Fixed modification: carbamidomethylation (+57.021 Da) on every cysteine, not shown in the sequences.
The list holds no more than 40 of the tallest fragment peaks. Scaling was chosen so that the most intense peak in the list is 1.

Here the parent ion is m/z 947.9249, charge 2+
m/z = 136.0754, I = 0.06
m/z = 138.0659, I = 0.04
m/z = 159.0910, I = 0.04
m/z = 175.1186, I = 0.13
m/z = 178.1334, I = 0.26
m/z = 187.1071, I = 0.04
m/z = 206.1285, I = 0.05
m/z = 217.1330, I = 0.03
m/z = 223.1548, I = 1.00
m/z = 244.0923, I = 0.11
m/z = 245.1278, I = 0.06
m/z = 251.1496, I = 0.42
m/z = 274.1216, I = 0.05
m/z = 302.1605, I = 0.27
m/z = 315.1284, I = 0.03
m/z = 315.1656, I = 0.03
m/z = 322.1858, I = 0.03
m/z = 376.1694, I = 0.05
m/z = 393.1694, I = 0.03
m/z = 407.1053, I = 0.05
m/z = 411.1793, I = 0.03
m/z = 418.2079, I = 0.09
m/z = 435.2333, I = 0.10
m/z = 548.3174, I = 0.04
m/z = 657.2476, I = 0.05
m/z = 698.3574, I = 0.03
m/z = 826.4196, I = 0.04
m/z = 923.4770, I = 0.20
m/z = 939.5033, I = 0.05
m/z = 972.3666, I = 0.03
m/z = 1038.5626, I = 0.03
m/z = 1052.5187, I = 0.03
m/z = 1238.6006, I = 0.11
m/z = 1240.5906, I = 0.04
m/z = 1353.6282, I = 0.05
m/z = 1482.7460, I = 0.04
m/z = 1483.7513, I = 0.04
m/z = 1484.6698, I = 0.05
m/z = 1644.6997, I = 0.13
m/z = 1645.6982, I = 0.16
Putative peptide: HICMDWEPFMLPYR (99%)
Modified residues: only the fixed ones
Formula: C87H123N21O21S3
Intensity explained: 74%
Precursor neutral mass: 1893.835 Da
Termini: one end was not made by the enzyme
What each peak is:
m/z 175.1186: y(1)
m/z 435.2333: y(3)
m/z 548.3174: y(4)
m/z 826.4196: y(6)
m/z 923.4770: y(7)
m/z 1052.5187: y(8)
m/z 1238.6006: y(9)
m/z 1353.6282: y(10)
m/z 1484.6698: y(11)
m/z 1644.6997: y(12)
m/z 251.1496: b(2)
m/z 411.1793: b(3)
m/z 657.2476: b(5)
m/z 972.3666: b(7)
m/z 418.2079: y(3)-NH3
m/z 393.1694: b(3)-H2O
m/z 223.1548: a(2)
m/z 217.1330: internal-PF-CO
m/z 245.1278: internal-PF
m/z 274.1216: internal-IC
m/z 376.1694: internal-PFM
m/z 407.1053: internal-CMD
m/z 136.0754: imm Y
m/z 159.0910: imm W
m/z 1645.6982: y(12) M+1

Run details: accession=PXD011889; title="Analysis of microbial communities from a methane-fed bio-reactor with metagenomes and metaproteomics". Microbial communities from a methane-fed bioreactor using selenate as the electron acceptor were studied to link community members to methane oxidation and selenate reduction. Metagenomes from biological replicates served as the protein database for metaproteomic detection of expressed proteins. Sample conditions: organism: bioreactor microbial community (Methylocystis, Pseudoxanthomonas, Meiothermus); treatment: methane with selenate as electron acceptor. The proteins had been digested by trypsin. Fragmentation by HCD; spectra measured on Q Exactive Plus.